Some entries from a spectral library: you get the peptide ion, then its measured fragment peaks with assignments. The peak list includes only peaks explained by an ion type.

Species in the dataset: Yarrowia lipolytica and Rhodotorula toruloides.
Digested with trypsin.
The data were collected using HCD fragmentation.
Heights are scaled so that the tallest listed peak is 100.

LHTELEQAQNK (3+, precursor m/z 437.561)
#1 110.071/17 imm(H)
#2 129.102/29 y1-H2O
#3 130.086/7 y1-NH3
#4 147.113/10 y1
#5 200.103/10 int. QA
#6 223.155/6 a2
#7 239.114/7 int. HT
#8 244.129/11 y2-NH3
#9 251.150/70 b2
#10 261.156/45 y2
#11 334.186/12 b3-H2O
#12 352.199/20 b3
#13 362.187/6 b6(2+)
#14 371.204/19 y3-H2O
#15 372.187/33 y3-NH3
#16 389.213/16 y3
#17 443.225/6 y4-NH3
#18 460.251/77 y4
#19 463.230/35 b4-H2O
#20 481.240/100 b4
#21 566.328/17 a5
#22 571.282/52 y5-NH3
#23 576.314/28 b5-H2O
#24 588.309/46 y5
#25 594.324/73 b5
#26 695.372/6 a6
#27 699.341/15 y6-H2O
#28 705.355/14 b6-H2O
#29 717.351/10 y6
#30 723.365/29 b6
#31 851.423/5 b7
Assignment confidence: firm, 99%

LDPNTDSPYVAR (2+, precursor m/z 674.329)
#1 167.081/3 int. SP-H2O
#2 175.119/4 y1
#3 184.108/5 int. PN-CO
#4 185.092/2 int. SP
#5 201.123/4 a2
#6 212.103/24 int. PN
#7 216.098/2 int. NT
#8 229.119/4 b2
#9 246.156/6 y2
#10 313.151/7 int. PNT
#11 345.224/2 y3
#12 428.178/9 int. DPNT
#13 445.723/2 y8-H2O(2+)
#14 502.744/5 y9-H2O(2+)
#15 503.239/2 y9-NH3(2+)
#16 508.290/2 y4
#17 515.210/3 int. PNTDS
#18 541.268/1 b5
#19 551.271/35 y10-H2O(2+)
#20 551.765/28 y10-NH3(2+)
#21 560.276/100 y10(2+)
#22 605.341/23 y5
#23 608.783/2 y11-H2O(2+)
#24 609.275/2 y11-NH3(2+)
#25 617.788/3 y11(2+)
#26 665.818/2 parent-NH3(2+)
#27 692.373/33 y6
#28 807.399/22 y7
#29 890.436/3 y8-H2O
#30 908.447/36 y8
#31 1004.478/4 y9-H2O
#32 1005.463/5 y9-NH3
#33 1022.489/24 y9
#34 1119.539/17 y10
#35 1234.570/2 y11
Assignment confidence: firm, 99%

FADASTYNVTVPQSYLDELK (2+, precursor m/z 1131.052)
#1 120.080/3 imm(F)
#2 136.075/1 imm(Y)
#3 219.112/2 b2
#4 226.117/2 int. PQ
#5 258.108/1 int. ADA
#6 265.120/1 int. TY
#7 334.140/7 b3
#8 405.175/4 b4
#9 504.265/3 y4
#10 575.248/3 b6-H2O
#11 704.323/5 int. PQSYLD
#12 756.318/2 b7
#13 867.443/5 y7
#14 870.358/2 b8
#15 951.430/2 b9-H2O
#16 952.397/2 b9-NH3
#17 969.429/8 b9
#18 1052.467/5 b10-H2O
#19 1057.509/2 y19(2+)
#20 1074.547/4 y9-H2O
#21 1092.556/100 y9
#22 1122.546/2 parent-NH3(2+)
#23 1151.536/7 b11-H2O
#24 1152.520/2 b11-NH3
#25 1169.537/3 b11
#26 1191.623/13 y10
#27 1292.672/34 y11
#28 1391.735/7 y12
#29 1505.782/11 y13
#30 1668.853/6 y14
Assignment confidence: firm, 99%